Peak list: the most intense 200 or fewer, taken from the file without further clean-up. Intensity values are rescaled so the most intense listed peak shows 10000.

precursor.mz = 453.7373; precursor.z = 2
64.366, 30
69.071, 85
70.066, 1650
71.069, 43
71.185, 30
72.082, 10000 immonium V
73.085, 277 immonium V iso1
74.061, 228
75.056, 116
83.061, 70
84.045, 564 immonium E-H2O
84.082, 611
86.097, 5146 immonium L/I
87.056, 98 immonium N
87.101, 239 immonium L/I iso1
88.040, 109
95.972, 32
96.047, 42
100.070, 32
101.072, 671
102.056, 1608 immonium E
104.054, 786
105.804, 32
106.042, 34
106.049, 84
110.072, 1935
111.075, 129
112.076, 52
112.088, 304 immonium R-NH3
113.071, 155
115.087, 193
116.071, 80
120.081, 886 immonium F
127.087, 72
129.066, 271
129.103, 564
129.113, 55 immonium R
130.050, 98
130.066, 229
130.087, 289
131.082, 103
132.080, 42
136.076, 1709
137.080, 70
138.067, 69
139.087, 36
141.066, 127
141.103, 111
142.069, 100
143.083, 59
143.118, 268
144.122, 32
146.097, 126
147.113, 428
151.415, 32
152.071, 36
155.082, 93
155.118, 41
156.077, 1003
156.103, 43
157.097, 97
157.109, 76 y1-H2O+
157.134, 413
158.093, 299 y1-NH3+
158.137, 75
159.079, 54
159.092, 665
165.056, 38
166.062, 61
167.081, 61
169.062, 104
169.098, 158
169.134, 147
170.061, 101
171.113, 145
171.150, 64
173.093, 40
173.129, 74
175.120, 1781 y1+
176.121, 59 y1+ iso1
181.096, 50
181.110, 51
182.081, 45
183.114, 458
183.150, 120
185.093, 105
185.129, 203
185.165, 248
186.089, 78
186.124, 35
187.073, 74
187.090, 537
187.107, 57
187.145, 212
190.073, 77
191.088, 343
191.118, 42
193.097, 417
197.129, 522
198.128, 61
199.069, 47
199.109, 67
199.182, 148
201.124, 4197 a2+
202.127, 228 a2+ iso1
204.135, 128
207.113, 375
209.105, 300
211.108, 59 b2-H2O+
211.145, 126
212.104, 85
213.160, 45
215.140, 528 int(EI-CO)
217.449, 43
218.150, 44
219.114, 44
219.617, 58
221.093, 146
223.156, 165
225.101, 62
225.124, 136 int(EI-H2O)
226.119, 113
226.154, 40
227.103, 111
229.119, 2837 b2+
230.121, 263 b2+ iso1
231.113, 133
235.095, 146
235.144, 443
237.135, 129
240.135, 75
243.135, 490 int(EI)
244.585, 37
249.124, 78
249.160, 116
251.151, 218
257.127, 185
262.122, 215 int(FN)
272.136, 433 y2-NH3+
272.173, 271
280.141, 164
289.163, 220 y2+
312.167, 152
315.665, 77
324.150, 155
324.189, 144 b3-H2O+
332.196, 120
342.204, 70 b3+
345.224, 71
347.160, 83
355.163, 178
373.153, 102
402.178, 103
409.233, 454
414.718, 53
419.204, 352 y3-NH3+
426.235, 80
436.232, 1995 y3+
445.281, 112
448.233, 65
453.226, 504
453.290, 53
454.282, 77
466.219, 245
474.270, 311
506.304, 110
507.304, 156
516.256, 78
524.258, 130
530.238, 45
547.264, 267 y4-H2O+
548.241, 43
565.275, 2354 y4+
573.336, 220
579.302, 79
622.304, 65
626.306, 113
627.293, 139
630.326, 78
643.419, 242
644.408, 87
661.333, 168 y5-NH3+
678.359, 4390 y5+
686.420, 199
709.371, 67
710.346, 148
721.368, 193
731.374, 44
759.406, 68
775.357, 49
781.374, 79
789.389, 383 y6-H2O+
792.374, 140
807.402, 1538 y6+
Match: VEIEFNR
Match probability: 0.99
Modifications: none | Formula: C40H63N11O13 | Mass error: -0.7 ppm | Matched intensity: 60% | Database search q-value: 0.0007 | Protein match: Ribosome maturation factor RimP (rimP, A0ABY3YY23) | Species: Streptomyces rimosus | Observed mass: 905.460 Da

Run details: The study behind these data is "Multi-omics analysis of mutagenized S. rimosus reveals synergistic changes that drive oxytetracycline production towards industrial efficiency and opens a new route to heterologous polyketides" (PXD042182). Source organism: Streptomyces rimosus subsp. rimosus. The sample: material: cells. Cleaved with trypsin. Measured on Q Exactive HF. Multiply charged fragments may be listed at their singly charged m/z, since the data were charge-deconvoluted.